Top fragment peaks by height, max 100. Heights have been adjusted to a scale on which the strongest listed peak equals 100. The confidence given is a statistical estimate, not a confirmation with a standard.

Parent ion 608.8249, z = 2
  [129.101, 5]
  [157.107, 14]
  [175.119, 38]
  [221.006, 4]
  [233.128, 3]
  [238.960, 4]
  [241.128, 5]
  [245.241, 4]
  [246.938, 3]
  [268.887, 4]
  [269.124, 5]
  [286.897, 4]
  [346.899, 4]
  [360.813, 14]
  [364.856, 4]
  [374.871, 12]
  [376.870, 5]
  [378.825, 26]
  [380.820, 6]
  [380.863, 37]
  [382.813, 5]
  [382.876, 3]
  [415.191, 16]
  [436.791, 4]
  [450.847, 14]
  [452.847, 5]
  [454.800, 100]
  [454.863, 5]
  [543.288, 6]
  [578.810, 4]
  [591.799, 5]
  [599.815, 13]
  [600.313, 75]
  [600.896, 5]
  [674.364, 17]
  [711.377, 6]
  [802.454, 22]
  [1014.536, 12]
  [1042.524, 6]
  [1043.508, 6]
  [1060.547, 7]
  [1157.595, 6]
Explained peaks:
m/z 157.11: y1-H2O
m/z 175.12: y1
m/z 269.12: b2-NH3
m/z 415.19: b3
m/z 543.29: b4
m/z 599.82: precursor-H2O^2
m/z 600.31: precursor-NH3^2
m/z 674.36: y6
m/z 711.38: b6
m/z 802.45: y7
m/z 1014.54: a9
m/z 1042.52: b9
m/z 1043.51: y9-NH3
m/z 1060.55: y9
Interpretation: REEKPAPYAR 0.99
PTMs: none; Chemical formula: C53H85N17O16; Explained intensity: 45%; Bonds covered: 5 of 9; Measured neutral mass: 1215.635 Da

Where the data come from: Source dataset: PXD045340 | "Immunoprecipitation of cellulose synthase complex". The sample is from Arabidopsis thaliana. Sample conditions: material: seedlings; genotype: expressing LTi6b-GFP; treatment: control bait LTi6b-GFP; time: 10 days old; extract: GFP-Trap immunoprecipitation, on-bead trypsin digest. Digest: trypsin. Precursors were fragmented using HCD; instrument: Q Exactive.